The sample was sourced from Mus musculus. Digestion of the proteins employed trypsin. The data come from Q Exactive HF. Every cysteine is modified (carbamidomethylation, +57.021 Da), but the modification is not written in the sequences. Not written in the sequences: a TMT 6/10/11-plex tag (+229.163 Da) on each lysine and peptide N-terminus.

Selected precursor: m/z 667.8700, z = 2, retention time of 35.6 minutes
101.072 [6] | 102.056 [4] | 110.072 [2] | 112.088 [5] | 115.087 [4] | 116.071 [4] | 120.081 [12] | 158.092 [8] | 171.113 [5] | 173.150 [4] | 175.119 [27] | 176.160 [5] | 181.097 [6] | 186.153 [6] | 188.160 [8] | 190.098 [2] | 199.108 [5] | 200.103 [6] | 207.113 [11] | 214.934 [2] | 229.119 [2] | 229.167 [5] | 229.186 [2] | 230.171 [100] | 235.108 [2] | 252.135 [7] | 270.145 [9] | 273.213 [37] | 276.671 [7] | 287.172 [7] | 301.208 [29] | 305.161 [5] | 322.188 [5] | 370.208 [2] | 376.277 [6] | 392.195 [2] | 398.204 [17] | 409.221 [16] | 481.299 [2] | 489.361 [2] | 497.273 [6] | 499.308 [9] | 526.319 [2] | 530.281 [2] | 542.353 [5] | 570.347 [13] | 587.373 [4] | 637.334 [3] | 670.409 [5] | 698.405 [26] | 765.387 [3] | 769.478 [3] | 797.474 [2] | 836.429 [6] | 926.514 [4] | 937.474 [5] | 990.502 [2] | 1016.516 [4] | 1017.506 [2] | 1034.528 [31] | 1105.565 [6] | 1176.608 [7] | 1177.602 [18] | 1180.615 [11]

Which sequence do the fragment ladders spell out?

The precursor's neutral mass is 1333.725 Da, given m/z 667.8700 and charge 2+.

Take water plus a proton (19.018) as the start and read the y series from the C-terminus:
y1 175.119: +156.101 = R
y2 322.188: +147.069 = F
y3 409.221: +87.033 = S
y5 637.334: +228.113 = perhaps D + L/I, or E + V, or M + P (order unknown)
y6 765.387: +128.053 = Q
y7 836.429: +71.042 = A
y8 937.474: +101.045 = T
y9 1034.528: +97.054 = P
Step from the final y ion to the whole peptide (MH+): 300.20 = A with the terminal +229.16

Starting from a proton (1.007), the b series reads from the N-terminus:
b1 301.208: +300.201 = A with the terminal +229.16
b3 499.308: +198.100 = perhaps P + T (order unknown)
b4 570.347: +71.039 = A
b5 698.405: +128.058 = Q
b6 797.474: +99.069 = V
b7 926.514: +129.040 = E
From the last b ion to the whole peptide (MH+ - H2O): 390.21 = an unassigned stretch

With a calculated mass of 1333.719 Da, APTAQVESFR is the matched peptide.

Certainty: 0.99
Peak annotations:
230.171 → whole tag
273.213 → a1
1034.528 → y9
301.208 → b1
175.119 → y1
698.405 → b5
398.204 → int PTAQ
409.221 → y3
570.347 → b4
120.081 → immonium F
207.113 → int SF-CO
270.145 → int PTA
499.308 → b3
158.092 → y1-NH3
252.135 → int PTA-H2O
101.072 → immonium Q
836.429 → y7
497.273 → int PTAQV
200.103 → int AQ
181.097 → int PT-H2O
305.161 → y2-NH3
171.113 → int PT-CO
322.188 → y2
112.088 → immonium R-NH3
199.108 → int PT
670.409 → a5
542.353 → a4
937.474 → y8
1016.516 → y9-H2O
102.056 → immonium E
926.514 → b7
765.387 → y6
769.478 → a6
637.334 → y5
235.108 → int SF
229.119 → int VE
797.474 → b6
481.299 → b3-H2O
1017.506 → y9-NH3
392.195 → y3-NH3